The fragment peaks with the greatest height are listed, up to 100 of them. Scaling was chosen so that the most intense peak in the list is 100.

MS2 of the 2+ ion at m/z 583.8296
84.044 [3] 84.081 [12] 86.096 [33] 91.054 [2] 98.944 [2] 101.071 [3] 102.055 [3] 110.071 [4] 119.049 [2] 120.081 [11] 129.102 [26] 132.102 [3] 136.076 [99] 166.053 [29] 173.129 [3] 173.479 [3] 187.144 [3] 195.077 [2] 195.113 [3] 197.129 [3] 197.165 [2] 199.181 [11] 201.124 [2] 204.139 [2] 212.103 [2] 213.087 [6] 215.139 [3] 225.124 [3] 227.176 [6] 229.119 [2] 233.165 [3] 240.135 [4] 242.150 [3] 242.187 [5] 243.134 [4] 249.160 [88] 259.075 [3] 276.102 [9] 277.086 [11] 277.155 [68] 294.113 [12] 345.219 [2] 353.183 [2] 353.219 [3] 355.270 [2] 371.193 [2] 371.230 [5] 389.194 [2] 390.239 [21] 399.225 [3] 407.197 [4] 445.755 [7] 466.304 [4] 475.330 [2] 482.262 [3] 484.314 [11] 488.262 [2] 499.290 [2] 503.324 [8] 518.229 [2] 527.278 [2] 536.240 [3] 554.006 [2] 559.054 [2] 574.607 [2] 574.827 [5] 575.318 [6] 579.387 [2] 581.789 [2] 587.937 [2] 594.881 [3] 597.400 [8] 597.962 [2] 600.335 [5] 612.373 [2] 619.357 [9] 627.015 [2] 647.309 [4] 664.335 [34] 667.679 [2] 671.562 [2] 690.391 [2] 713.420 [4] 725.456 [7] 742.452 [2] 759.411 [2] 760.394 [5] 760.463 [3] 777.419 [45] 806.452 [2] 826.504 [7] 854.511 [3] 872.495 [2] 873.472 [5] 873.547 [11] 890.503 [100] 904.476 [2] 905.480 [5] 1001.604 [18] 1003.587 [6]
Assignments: 166.053 [y1]; 294.113 [y2]; 407.197 [y3]; 536.240 [y4]; 664.335 [y5]; 777.419 [y6]; 890.503 [y7]; 445.755 [y7^2]; 1003.587 [y8]; 277.155 [b2]; 390.239 [b3]; 503.324 [b4]; 760.463 [b6]; 873.547 [b7]; 1001.604 [b8]; 276.102 [y2-18]; 277.086 [y2-17]; 518.229 [y4-18]; 600.335 [y5-64]; 647.309 [y5-17]; 713.420 [y6-64]; 759.411 [y6-18]; 760.394 [y6-17]; 826.504 [y7-64]; 872.495 [y7-18]; 873.472 [y7-17]; 742.452 [b6-18]; 249.160 [a2]; 475.330 [a4]; 574.827 [parent-18^2]; 575.318 [parent-17^2]; 199.181 [int. LL-28]; 215.139 [int. EL-28]; 225.124 [int. EL-18]; 227.176 [int. LL]; 242.150 [int. LQ]; 242.187 [int. LK]; 243.134 [int. EL]; 353.183 [int. ELQ-18]; 353.219 [int. LKE-18]; 355.270 [int. LLK]; 371.193 [int. ELQ]; 371.230 [int. LKE]; 484.314 [int. LLKE]; 499.290 [int. KELQ]; 84.044 [Imm-E-18]; 84.081 [Imm-K-17]; 86.096 [Imm-L/I]; 101.071 [Imm-Q]; 102.055 [Imm-E]; 136.076 [Imm-Y]
Rank 1: YLLLKELQM[Oxidation]
Assignment confidence: high
Mods: oxidation on M9
Formula: C54H91N11O15S
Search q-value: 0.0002
Source protein: T cell receptor alpha variable 1-2 (TRAV1-2, A0A0B4J238)
Protein's organism: Homo sapiens
Neutral mass: 1165.645 Da
Order taken from the database: none

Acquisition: Source species: Homo sapiens. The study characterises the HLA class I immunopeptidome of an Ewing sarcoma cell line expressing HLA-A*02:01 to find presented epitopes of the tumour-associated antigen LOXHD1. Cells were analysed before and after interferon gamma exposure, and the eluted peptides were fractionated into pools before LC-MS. No digest: the peptides were measured without adding a protease. Setup: Orbitrap Fusion, HCD.